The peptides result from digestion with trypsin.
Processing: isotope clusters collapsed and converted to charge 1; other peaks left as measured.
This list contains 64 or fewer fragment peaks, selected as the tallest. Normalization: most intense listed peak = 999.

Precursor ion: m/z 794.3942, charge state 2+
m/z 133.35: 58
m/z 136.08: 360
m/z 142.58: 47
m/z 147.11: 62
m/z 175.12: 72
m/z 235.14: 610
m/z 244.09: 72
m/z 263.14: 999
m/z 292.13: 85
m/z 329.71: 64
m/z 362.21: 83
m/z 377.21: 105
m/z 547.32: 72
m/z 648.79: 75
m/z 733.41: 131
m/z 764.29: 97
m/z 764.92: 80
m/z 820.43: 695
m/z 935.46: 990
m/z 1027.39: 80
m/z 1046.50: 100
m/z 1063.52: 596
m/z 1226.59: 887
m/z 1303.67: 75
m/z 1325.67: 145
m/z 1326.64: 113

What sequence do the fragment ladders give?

Neutral precursor mass: 1586.774 Da, from m/z 794.3942 at charge 2+.

y ladder (C-terminus first), start = water + proton (19.018):
y1 175.12: +156.10 = R
y3 377.21: +202.09 = a gap that fits A + M, or T + T (order open)
y5 547.32: +170.11 = a gap that fits A + V, or G + L/I (order open)
y6 733.41: +186.09 = W
y7 820.43: +87.02 = S
y8 935.46: +115.03 = perhaps D
y9 1063.52: +128.06 = Q
y10 1226.59: +163.07 = Y
y11 1325.67: +99.08 = V
From the end of the y ladder to the whole peptide (MH+): 262.11 = a gap that fits D + F (order open)

Start at 1.007 (a proton) and follow the b series from the N-terminus:
b2 263.14: +262.13 = a gap that fits V + Y (order open)
b3 362.21: +99.07 = V

Combined: [gap 262.13]VYQ[gap 115.03]SW[gap 170.11][gap 202.09]R. These steps give only the mass of each gap.

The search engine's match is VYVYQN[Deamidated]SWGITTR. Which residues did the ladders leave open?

VY accounts for the 262.13 gap (calc. 262.132).
N[Deamidated] accounts for the 115.03 gap (calc. 115.027).
GI accounts for the 170.11 gap (calc. 170.106).
TT accounts for the 202.09 gap (calc. 202.095).
The whole peptide comes to 1586.773 Da, against 1586.774 measured.

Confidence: 99%
Peak labels:
m/z 175.12: y1
m/z 377.21: y3
m/z 547.32: y5
m/z 733.41: y6
m/z 820.43: y7
m/z 935.46: y8
m/z 1063.52: y9
m/z 1226.59: y10
m/z 1325.67: y11
m/z 263.14: b2
m/z 362.21: b3
m/z 1046.50: y9-17
m/z 235.14: a2
m/z 244.09: internal-QN[Deamidated]
m/z 292.13: internal-YQ
m/z 136.08: imm Y